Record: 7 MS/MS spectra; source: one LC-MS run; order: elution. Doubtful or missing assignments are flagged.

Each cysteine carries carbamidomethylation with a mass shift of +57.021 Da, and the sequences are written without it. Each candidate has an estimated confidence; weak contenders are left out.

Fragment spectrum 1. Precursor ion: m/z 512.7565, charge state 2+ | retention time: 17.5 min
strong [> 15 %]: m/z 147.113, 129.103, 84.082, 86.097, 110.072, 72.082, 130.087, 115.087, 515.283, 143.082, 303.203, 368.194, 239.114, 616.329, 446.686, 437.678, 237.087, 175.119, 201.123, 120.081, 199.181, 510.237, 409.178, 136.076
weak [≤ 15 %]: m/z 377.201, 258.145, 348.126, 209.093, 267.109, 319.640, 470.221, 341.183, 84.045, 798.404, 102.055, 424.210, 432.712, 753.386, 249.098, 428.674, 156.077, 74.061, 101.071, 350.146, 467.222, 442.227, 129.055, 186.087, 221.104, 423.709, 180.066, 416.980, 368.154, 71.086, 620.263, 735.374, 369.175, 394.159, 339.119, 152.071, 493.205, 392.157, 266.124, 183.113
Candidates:
* (+43.01)-VEHTPDGVK (prob. 99%)
Annotated peaks: 72.082: imm(V); 74.061: imm(T); 84.045: imm(E-H2O); 84.082: imm(K-NH3); 102.055: imm(E); 110.072: imm(H); 115.087: a1; 129.103: y1-H2O; 130.087: y1-NH3; 143.082: b1; 147.113: y1; 221.104: int. HT-H2O; 239.114: int. HT; 249.098: int. EH-H2O; 258.145: y5++; 267.109: int. EH; 303.203: y3; 350.146: int. EHT-H2O; 368.154: int. EHT; 368.194: y7-H2O++; 369.175: int. PDGV; 377.201: y7++; 409.178: b3; 432.712: y8-H2O++; 515.283: y5; 616.329: y6; 735.374: y7-H2O; 753.386: y7

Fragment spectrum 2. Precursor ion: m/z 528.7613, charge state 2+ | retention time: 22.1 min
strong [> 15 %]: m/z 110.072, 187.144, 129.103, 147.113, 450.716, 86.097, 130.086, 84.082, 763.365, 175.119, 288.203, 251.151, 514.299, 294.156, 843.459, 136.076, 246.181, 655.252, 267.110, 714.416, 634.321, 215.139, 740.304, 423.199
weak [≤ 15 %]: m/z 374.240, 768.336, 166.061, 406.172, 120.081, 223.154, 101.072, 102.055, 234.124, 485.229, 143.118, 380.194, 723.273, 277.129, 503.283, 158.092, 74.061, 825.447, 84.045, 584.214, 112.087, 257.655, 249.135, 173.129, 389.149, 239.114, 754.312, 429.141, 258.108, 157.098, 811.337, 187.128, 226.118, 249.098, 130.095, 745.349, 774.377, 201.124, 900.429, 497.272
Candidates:
* (+43.01)-LHEMEGAVK (prob. 99%)
Annotated peaks: 84.045: imm(E-H2O); 84.082: imm(K-NH3); 86.097: imm(L/I); 102.055: imm(E); 110.072: imm(H); 129.103: a1; 130.086: y1-NH3; 147.113: y1; 157.098: b1; 239.114: int. HE-CO; 246.181: y2; 249.098: int. HE-H2O; 258.108: int. EGA; 267.110: int. HE; 294.156: b2; 374.240: y4; 389.149: int. MEGA; 406.172: b7++; 423.199: b3; 450.716: y8++; 503.283: y5; 634.321: y6; 740.304: b6; 745.349: y7-H2O; 763.365: y7; 811.337: b7; 900.429: y8

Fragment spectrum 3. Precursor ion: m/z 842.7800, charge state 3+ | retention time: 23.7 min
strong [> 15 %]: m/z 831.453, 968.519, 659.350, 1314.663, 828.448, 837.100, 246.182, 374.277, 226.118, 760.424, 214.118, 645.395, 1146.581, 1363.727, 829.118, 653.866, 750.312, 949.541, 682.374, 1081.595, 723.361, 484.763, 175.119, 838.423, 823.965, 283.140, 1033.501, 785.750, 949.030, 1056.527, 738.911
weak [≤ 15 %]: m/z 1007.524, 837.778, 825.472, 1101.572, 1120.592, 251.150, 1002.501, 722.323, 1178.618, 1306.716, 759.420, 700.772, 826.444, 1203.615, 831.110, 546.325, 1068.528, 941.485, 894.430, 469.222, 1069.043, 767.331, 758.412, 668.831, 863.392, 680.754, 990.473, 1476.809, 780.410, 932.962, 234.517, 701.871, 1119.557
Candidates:
* (+43.01)-KAEEEHLGILGPQLHADVGDKVK (prob. 99%)
Annotated peaks: 226.118: b2-NH3; 246.182: y2; 251.150: int. HL; 283.140: int. GPQ; 374.277: y3; 469.222: b8++; 484.763: y9++; 546.325: y5; 645.395: y6; 653.866: y12++; 659.350: b12++; 682.374: y13++; 723.361: b13++; 738.911: y14++; 750.312: b6-NH3; 760.424: y7; 767.331: b6; 785.750: y22+++; 823.965: y16++; 831.453: y8; 837.100: precursor-NH3+++; 863.392: b7-NH3; 932.962: b17-NH3++; 941.485: b17++; 949.030: y18++; 968.519: y9; 1033.501: b9-NH3; 1068.528: b20-NH3++; 1081.595: y10; 1146.581: b10-NH3; 1203.615: b11-NH3; 1306.716: y12; 1363.727: y13; 1476.809: y14

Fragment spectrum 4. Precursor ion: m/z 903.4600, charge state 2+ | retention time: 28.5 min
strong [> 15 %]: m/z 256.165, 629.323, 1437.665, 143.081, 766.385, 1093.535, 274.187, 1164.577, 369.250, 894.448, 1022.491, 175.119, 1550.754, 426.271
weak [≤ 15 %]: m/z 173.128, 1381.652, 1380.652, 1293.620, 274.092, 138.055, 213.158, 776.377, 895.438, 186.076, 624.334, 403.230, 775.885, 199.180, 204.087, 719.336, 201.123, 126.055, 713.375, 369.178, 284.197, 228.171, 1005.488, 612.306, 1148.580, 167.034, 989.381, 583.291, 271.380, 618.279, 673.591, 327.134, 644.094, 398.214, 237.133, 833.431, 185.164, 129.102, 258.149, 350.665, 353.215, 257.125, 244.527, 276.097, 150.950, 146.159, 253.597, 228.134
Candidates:
* (+43.01)-VILGSEAAQQHPEEVR (prob. 99%)
Annotated peaks: 143.081: b1; 175.119: y1; 228.171: a2; 256.165: b2; 257.125: int. QQ; 274.187: y2; 284.197: int. ILG; 369.250: b3; 403.230: y3; 426.271: b4; 612.306: y5-NH3; 624.334: b6-H2O; 629.323: y5; 713.375: b7; 719.336: y13++; 766.385: y6; 775.885: y14++; 894.448: y7; 895.438: b9-NH3; 1005.488: y8-NH3; 1022.491: y8; 1093.535: y9; 1164.577: y10; 1293.620: y11; 1380.652: y12; 1381.652: y12 13C; 1437.665: y13; 1550.754: y14

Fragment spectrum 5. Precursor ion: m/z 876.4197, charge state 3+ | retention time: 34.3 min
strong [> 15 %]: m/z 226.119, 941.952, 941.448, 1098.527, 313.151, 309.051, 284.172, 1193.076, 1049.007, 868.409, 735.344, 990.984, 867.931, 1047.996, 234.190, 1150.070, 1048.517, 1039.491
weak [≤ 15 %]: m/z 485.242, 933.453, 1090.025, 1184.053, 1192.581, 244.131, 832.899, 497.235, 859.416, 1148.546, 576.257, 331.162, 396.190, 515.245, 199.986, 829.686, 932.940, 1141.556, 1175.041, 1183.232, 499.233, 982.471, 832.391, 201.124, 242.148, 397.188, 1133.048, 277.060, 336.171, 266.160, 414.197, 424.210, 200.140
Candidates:
* (+43.01)-SLSTTNVFACSDRPTVIYSSNHK (prob. 99%)
Annotated peaks: 201.124: int. LS; 226.119: b2-H2O; 244.131: b2; 266.160: y2-H2O; 284.172: y2; 313.151: b3-H2O; 331.162: b3; 414.197: b4-H2O; 485.242: y4; 515.245: b5-H2O; 735.344: y6; 832.391: y14++; 832.899: y14++ 13C; 859.416: y15-NH3++; 867.931: y15++; 932.940: y16-NH3++; 941.448: y16++; 941.952: y16++ 13C; 982.471: y17-NH3++; 990.984: y17++; 1039.491: y18-NH3++; 1047.996: y18++; 1090.025: y19-NH3++; 1098.527: y19++; 1184.053: y21-NH3++; 1192.581: y21++; 1193.076: y21++ 13C

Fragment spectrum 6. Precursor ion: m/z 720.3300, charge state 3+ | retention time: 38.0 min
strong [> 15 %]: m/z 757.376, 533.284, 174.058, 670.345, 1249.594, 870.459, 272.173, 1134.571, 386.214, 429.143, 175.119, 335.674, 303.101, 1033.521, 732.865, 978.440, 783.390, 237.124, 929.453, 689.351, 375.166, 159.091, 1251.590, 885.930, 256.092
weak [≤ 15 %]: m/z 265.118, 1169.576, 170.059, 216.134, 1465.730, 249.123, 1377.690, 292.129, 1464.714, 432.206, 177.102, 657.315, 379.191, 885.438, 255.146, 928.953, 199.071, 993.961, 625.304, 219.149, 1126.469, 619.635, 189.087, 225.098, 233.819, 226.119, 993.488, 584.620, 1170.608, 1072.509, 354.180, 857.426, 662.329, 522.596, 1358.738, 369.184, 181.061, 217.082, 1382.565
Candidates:
* (+42.01)-MESGFTSKDTYLSHFNPR (prob. 90%)
Annotated peaks: 174.058: b1; 175.119: y1; 189.087: int. TS; 199.071: int. ES-H2O; 216.134: int. SK; 217.082: int. ES; 225.098: int. SH; 237.124: int. TY-CO; 249.123: int. FT; 255.146: y2-NH3; 265.118: int. TY; 272.173: y2; 292.129: int. SGF; 303.101: b2; 335.674: y5++; 369.184: y3-NH3; 379.191: y6++; 386.214: y3; 429.143: b4-H2O; 432.206: int. TSKD; 533.284: y4; 619.635: y16+++; 625.304: y10++; 670.345: y5; 689.351: y11++; 732.865: y12++; 757.376: y6; 783.390: y13++; 870.459: y7; 885.438: y15++; 928.953: y16++; 1033.521: y8; 1126.469: b10; 1134.571: y9; 1249.594: y10; 1377.690: y11; 1464.714: y12; 1465.730: y12 13C

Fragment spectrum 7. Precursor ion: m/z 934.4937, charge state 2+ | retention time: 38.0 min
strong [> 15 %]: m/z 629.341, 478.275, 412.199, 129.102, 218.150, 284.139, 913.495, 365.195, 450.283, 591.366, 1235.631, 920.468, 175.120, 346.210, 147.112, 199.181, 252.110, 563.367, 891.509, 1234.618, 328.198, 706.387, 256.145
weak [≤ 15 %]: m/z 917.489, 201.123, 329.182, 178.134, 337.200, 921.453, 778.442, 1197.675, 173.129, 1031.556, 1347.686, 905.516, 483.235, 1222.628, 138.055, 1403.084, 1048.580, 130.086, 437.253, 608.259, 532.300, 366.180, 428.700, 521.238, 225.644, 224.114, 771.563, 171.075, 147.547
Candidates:
* (+43.01)-ILGGHLDAKGSFPWQAK (prob. 75%)
* ILGGHLDAK(+43.01)GSFPWQAK (prob. 15%)
Too few site-determining ions to place the modification firmly.
Annotated peaks for the leading candidate: 129.102: a1; 130.086: y1-NH3; 147.112: y1; 201.123: y2-NH3; 218.150: y2; 252.110: int. GGH; 328.198: y3-H2O; 329.182: y3-NH3; 346.210: y3; 365.195: int. LGGH; 412.199: int. PWQ; 483.235: int. PWQA; 629.341: y5; 920.468: y8; 1222.628: b12-NH3; 1234.618: y11; 1347.686: y12

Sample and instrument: The sample analysed here came from Homo sapiens. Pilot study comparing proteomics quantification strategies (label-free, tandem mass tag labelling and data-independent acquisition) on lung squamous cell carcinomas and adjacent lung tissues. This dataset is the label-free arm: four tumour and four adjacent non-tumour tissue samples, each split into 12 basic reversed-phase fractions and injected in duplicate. Enzyme used for proteolysis: trypsin. Dissociation method: HCD.